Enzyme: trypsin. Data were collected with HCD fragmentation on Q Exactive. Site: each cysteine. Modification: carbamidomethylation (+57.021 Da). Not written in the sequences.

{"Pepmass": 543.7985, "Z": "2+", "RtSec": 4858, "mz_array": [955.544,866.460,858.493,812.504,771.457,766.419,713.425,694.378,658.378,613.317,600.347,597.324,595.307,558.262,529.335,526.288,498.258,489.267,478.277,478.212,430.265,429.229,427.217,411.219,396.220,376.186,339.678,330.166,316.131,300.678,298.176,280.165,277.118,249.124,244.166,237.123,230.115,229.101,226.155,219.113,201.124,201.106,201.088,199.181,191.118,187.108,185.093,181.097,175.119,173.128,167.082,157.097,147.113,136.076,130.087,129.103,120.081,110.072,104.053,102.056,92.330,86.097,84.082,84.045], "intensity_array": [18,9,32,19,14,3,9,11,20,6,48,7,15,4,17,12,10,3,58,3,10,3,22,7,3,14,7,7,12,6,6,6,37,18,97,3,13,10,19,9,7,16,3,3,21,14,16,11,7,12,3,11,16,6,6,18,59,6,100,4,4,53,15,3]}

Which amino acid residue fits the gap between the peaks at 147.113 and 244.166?
Gap 97.053: proline (P), residue mass 97.053.

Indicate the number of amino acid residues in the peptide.
The peptide is 10 residues long.

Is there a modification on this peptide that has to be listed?
Negative.

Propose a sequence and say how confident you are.
MPSLEVSVPK (prob. 99%)

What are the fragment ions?
- 147.113: y1 +K
- 244.166: y2 +P
- 430.265: y4 +SV
- 529.335: y5 +V
- 658.378: y6 +E
- 771.457: y7 +L
- 858.493: y8 +S
- 955.544: y9 +P
- 478.277: y9 2+
- 229.101: b2 +MP
- 316.131: b3 +S
- 558.262: b5 +LE
- 129.103: y1-H2O
- 130.087: y1-NH3
- 226.155: y2-H2O
- 201.106: a2
- 157.097: internal-PS-CO
- 167.082: internal-PS-H2O
- 173.128: internal-SL-CO
- 185.093: internal-PS
- 187.108: internal-VS
- 201.124: internal-SL
- 280.165: internal-PSL-H2O
- 298.176: internal-PSL
- 330.166: internal-SLE
- 427.217: internal-PSLE
- 526.288: internal-PSLEV
- 613.317: internal-PSLEVS
- 84.045: imm E-H2O
- 84.082: imm K-NH3
- 86.097: imm L/I
- 102.056: imm E
- 104.053: imm M